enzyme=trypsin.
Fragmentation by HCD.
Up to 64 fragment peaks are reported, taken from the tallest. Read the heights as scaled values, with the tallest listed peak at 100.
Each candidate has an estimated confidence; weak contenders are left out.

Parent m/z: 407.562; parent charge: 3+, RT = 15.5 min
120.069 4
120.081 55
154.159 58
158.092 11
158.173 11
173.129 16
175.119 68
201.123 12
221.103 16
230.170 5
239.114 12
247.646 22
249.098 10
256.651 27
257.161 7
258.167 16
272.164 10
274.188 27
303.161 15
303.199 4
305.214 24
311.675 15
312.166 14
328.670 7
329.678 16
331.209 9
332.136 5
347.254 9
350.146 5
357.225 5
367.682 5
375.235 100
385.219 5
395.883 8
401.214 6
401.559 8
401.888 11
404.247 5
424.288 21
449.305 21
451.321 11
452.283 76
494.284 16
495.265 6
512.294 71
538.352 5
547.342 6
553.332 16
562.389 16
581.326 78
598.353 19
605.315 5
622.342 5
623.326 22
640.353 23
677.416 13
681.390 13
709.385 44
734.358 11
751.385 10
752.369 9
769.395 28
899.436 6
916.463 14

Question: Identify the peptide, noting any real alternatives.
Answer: [+304.2071]-FEQHTVR
Match confidence: near certain
Competing matches: none in contention

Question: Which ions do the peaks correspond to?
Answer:
  120.081 imm F
  158.092 y1-NH3
  173.129 internal-TV-CO
  175.119 y1
  201.123 internal-TV
  221.103 internal-HT-H2O
  239.114 internal-HT
  247.646 y4-H2O^2
  256.651 y4^2
  257.161 y2-NH3
  274.188 y2
  305.214 tag ion
  311.675 y5-H2O^2
  312.166 y5-NH3^2
  357.225 y3-H2O
  375.235 y3
  401.559 prec-H2O^3
  401.888 prec-NH3^3
  424.288 a1
  452.283 b1
  494.284 y4-H2O
  495.265 y4-NH3
  512.294 y4
  553.332 a2
  581.326 b2
  622.342 y5-H2O
  623.326 y5-NH3
  640.353 y5
  681.390 a3
  709.385 b3
  751.385 y6-H2O
  752.369 y6-NH3
  769.395 y6

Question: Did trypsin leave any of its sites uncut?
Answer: Zero.

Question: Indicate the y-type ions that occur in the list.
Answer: y1, y2, y3, y4, y5 and y6.

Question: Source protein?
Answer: Mitofusin-2 (Mfn2, Q80U63), residues 358 to 364.

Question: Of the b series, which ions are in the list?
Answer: b1, b2 and b3.